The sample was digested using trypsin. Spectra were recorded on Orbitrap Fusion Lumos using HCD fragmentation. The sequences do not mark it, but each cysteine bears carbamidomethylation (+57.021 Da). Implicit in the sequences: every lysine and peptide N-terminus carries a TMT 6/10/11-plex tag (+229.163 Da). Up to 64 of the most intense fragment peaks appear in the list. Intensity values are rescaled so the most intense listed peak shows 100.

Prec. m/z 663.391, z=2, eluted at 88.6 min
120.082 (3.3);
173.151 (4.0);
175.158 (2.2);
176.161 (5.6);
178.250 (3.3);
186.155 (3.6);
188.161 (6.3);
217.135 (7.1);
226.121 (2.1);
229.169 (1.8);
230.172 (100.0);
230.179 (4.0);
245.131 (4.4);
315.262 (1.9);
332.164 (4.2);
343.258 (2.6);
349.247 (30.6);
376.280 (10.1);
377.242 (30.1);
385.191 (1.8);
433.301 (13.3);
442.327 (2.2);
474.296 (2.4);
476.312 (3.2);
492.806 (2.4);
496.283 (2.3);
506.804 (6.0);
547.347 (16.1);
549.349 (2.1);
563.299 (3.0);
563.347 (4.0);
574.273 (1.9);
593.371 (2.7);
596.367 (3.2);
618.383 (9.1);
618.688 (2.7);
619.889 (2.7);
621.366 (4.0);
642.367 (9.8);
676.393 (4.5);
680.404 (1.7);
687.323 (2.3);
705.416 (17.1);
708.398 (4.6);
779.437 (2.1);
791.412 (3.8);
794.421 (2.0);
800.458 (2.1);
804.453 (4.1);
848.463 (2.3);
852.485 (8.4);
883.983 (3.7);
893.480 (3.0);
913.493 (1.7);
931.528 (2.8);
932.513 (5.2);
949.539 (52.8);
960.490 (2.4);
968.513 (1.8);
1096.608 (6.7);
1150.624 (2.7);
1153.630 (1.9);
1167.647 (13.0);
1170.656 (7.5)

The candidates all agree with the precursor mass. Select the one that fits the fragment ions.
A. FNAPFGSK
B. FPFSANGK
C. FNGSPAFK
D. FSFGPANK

B
Count of matched b and y ions: 3 for A, 13 for B, 3 for C and 3 for D.

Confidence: almost certain, 99%
What each peak is: 230.172 [tag ion] | 949.539 [y7] | 349.247 [a1] | 377.242 [b1] | 705.416 [y5] | 547.347 [y3] | 433.301 [y2] | 376.280 [y1] | 618.383 [y4] | 852.485 [y6] | 217.135 [internal PF-CO] | 932.513 [y7-NH3] | 708.398 [b4] | 245.131 [internal PF] | 332.164 [internal PFS] | 621.366 [b3] | 120.082 [imm. F] | 893.480 [b6] | 931.528 [y7-H2O] | 593.371 [a3] | 474.296 [b2] | 779.437 [b5] | 680.404 [a4]